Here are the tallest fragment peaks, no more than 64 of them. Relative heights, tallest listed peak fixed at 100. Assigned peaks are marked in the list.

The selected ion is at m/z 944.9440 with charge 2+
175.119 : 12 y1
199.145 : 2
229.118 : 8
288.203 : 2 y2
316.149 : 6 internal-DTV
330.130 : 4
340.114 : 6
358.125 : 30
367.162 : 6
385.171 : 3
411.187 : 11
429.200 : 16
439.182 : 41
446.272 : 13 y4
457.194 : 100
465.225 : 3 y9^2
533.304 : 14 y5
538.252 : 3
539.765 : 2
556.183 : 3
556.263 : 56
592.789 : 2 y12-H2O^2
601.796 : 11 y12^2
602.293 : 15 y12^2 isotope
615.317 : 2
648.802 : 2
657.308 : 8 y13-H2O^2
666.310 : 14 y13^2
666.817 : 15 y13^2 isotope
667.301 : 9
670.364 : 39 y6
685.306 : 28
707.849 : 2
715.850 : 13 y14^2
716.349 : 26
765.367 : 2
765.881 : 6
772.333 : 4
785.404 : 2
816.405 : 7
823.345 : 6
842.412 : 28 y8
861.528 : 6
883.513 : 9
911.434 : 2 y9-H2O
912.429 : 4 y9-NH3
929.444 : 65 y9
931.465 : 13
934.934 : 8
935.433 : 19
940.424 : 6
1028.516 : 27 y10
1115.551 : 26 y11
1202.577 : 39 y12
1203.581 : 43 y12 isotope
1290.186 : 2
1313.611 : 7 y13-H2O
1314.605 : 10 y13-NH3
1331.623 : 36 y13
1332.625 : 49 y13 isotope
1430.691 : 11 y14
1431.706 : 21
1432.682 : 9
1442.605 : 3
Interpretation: [Acetyl]-TDTVVESSVSGDHSGTLR - fairly high
Formula: C76H125N23O33
Calculated mass: 1887.8810 Da
Precursor error: -4.0 ppm
Share of listed intensity explained: 52%
Source protein: Rho guanine nucleotide exchange factor 38 (ARHGEF38, Q9NXL2)
Taxon: Homo sapiens
Order taken from the database: T1-V4, G11-D12, G15-T16

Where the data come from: Species of origin: Homo sapiens. Cleavage enzyme: trypsin. For these spectra the fragmentation method was HCD.